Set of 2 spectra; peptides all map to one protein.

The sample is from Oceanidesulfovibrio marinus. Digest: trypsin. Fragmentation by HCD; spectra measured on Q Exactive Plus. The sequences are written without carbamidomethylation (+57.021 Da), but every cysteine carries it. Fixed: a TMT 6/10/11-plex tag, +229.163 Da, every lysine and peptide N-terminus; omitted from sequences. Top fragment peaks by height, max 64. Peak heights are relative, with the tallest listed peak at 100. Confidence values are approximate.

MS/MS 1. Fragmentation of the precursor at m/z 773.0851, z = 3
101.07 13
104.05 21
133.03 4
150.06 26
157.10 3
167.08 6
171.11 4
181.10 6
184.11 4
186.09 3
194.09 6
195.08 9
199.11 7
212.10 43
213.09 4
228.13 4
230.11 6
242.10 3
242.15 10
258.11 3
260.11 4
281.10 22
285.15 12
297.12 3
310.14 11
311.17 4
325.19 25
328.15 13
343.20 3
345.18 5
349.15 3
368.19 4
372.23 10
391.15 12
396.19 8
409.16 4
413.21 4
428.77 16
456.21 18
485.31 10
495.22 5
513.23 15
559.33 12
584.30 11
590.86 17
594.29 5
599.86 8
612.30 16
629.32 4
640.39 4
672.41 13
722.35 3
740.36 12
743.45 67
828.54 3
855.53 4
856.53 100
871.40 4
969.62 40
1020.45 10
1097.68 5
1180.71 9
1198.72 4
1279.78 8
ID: LTDLALIQTVPTEQGVQMM
Confidence in the match: firm, 99%
Marked peaks: 150.06 (y1 +M); 281.10 (y2 +M); 409.16 (y3 +Q); 1020.45 (y9); 559.33 (b3 +LTD); 672.41 (b4 +L); 743.45 (b5 +A); 856.53 (b6 +L); 969.62 (b7 +I); 1097.68 (b8 +Q); 1198.72 (b9 +T); 391.15 (y3-H2O); 1180.71 (b9-H2O); 1279.78 (b10-H2O); 828.54 (a6); 157.10 (internal-GV); 171.11 (internal-PT-CO); 181.10 (internal-PT-H2O); 186.09 (internal-QG); 199.11 (internal-PT); 212.10 (internal-QT-H2O); 228.13 (internal-VQ); 230.11 (internal-QT); 242.15 (internal-IQ); 258.11 (internal-EQ); 260.11 (internal-QM); 285.15 (internal-QGV); 310.14 (internal-PTE-H2O); 325.19 (internal-IQT-H2O); 328.15 (internal-PTE); 343.20 (internal-IQT); 413.21 (internal-QGVQ); 456.21 (internal-PTEQ); 513.23 (internal-PTEQG); 612.30 (internal-PTEQGV); 101.07 (immonium Q); 104.05 (immonium M)

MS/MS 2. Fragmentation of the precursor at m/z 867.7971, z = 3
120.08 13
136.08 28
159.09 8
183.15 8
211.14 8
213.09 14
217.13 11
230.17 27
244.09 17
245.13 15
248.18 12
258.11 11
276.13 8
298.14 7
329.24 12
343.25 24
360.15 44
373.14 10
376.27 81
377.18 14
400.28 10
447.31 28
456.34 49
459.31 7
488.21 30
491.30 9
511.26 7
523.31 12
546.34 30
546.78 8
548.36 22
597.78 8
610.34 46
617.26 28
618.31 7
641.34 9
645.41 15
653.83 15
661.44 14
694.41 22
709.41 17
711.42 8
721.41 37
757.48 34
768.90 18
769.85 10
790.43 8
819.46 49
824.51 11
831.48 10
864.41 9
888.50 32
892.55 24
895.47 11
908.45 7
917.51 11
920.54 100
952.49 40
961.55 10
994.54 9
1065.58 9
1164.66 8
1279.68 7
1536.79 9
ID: LLPFGYPFDQEIGGEVSM(ox)K
Confidence in the match: firm, 99%
Marked peaks: 376.27 (y1 +K); 523.31 (y2 +M(ox)); 610.34 (y3 +S); 709.41 (y4 +V); 895.47 (y6 +GE); 952.49 (y7 +G); 1065.58 (y8 +I); 343.25 (b1 +L); 456.34 (b2 +L); 757.48 (b5 +PFG); 920.54 (b6 +Y); 1164.66 (b8 +PF); 1279.68 (b9 +D); 1536.79 (b11 +QE); 459.31 (y2-CH4SO); 546.34 (y3-CH4SO); 645.41 (y4-CH4SO); 831.48 (y6-CH4SO); 888.50 (y7-CH4SO); 892.55 (a6); 244.09 (internal-GGE); 360.15 (internal-PFD); 373.14 (internal-DQE); 488.21 (internal-PFDQ); 617.26 (internal-PFDQE); 120.08 (immonium F); 136.08 (immonium Y); 230.17 (cleaved tag)

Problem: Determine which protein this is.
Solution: Uncharacterized protein (DQK91_02230, A0A6P1ZN31).

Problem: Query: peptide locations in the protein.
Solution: LTDLALIQTVPTEQGVQMM (27-45), LLPFGYPFDQEIGGEVSMK (46-64).

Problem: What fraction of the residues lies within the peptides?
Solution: The coverage comes to 38 of 118 residues, or 32%.